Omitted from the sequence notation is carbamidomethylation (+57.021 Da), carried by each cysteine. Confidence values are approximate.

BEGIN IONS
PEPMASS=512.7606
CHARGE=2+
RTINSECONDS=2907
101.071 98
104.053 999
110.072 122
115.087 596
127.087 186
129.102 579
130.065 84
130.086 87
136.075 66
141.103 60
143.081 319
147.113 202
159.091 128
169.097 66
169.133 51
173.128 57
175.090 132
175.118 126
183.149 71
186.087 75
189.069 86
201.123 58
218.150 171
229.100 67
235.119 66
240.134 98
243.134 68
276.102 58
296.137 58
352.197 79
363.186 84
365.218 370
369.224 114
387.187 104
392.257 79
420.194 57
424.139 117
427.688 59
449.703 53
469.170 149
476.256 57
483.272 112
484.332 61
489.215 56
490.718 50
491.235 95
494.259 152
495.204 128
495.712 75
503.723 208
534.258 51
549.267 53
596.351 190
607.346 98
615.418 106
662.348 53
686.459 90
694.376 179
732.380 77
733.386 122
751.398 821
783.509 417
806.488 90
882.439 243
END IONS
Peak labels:
147.113: y1
218.150: y2
365.218: y3
494.259: y4
607.346: y5
694.376: y6
751.398: y7
882.439: y8
143.081: b2
129.102: y1-18
130.086: y1-17
201.123: y2-17
733.386: y7-18
115.087: a2
189.069: internal-MG
243.134: internal-LE
276.102: internal-MGS
387.187: internal-GSLE
104.053: M immonium
What it could be:
#1 AAMGSLEFAK [very high]
Elemental formula: C45H73N11O14S
Precursor mass error: +0.7 ppm
Bonds covered: 8 of 9
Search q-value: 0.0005
Observed mass: 1023.507 Da
Peptide ends: one end was not made by the enzyme
Order not fixed by the main ion series: none

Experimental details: Proteins were proteolysed with trypsin. Instrument = Q Exactive HF; fragmentation = HCD.